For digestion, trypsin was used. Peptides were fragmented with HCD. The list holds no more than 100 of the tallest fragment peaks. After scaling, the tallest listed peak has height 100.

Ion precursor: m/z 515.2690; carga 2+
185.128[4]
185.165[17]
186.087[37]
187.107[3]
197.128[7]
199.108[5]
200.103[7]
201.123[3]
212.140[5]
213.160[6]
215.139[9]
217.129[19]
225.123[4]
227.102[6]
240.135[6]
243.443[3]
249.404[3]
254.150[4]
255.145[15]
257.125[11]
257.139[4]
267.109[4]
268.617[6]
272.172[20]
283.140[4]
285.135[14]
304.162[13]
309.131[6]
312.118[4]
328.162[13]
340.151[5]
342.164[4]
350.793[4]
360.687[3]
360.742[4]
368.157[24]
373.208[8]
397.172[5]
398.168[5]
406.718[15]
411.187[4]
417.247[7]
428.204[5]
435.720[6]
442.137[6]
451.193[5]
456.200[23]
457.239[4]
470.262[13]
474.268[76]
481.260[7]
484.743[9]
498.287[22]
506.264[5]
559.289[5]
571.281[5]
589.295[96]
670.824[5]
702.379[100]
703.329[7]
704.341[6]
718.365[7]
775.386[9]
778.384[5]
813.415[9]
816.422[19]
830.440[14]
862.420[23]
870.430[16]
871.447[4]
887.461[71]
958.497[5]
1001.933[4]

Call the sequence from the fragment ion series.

For the precursor at m/z 515.2690 in charge state 2+, the neutral mass is 1028.523 Da.

y series read C-terminus first; origin at water plus a proton (19.018):
y2 304.162: +285.144 = maybe E + R, or V + W; order not shown
y3 417.247: +113.085 = L/I
y4 474.268: +57.021 = G
y5 589.295: +115.027 = D
y6 702.379: +113.084 = L/I
y7 830.440: +128.061 = Q
y8 887.461: +57.021 = G
y9 958.497: +71.036 = A
Mass difference, last y ion to MH+: 71.03 = A

b-ion ladder, read starting at the N-terminus, from a single proton (1.007):
b(n) 200.103: +199.096 = maybe A + Q; order not shown
b(n) 328.162: +128.059 = Q

These steps get as far as AAGQLDGL(285.144 Da), leaving the gaps open. Mass does not tell L from I, so L stands for either.

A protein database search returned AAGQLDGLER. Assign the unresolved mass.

Gap 285.144 -> ER (285.144)
Calculated mass 1028.525 Da; observed 1028.523 Da.

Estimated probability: 99%
Marked peaks: 702.379 (y6), 589.295 (y5), 474.268 (y4), 887.461 (y8), 186.087 (GQ internal), 870.430 (y8-NH3), 406.718 (y7-H2O++), 830.440 (y7), 304.162 (y2), 328.162 (b4), 257.125 (AGQ internal), 813.415 (y7-NH3), 417.247 (y3), 200.103 (b3), 435.720 (y8-NH3++), 958.497 (y9), 571.281 (y5-H2O), 506.264 (precursor-H2O++), 457.239 (y4-NH3)